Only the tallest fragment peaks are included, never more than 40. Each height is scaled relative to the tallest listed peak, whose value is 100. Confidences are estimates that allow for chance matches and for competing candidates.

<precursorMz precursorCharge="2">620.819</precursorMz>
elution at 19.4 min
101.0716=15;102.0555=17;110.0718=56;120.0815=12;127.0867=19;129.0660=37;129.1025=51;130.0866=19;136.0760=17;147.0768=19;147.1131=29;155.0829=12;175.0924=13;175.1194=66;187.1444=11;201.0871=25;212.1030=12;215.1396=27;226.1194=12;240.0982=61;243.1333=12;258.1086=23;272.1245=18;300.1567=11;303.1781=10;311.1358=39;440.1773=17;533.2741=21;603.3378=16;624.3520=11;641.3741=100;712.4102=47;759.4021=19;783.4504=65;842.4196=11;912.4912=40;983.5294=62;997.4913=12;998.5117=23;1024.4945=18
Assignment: EQAEAAPQLQR 0.99
Formula: C51H85N17O19
Bond coverage: 7 of 10
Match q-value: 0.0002
Neutral mass: 1239.623 Da
Fragment annotation:
y(1): 175.12
y(2): 303.18
y(5): 641.37
y(6): 712.41
y(7): 783.45
y(8): 912.49
y(9): 983.53
b(2): 258.11
y(5)-NH3: 624.35
b(2)-H2O: 240.10
b(3)-H2O: 311.14
b(4)-H2O: 440.18
a(1): 102.06
int AE: 201.09
int PQ: 226.12
int AEA: 272.12
imm(Q): 101.07

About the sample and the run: Proteolysis was carried out with trypsin. Analysis was carried out on Q Exactive.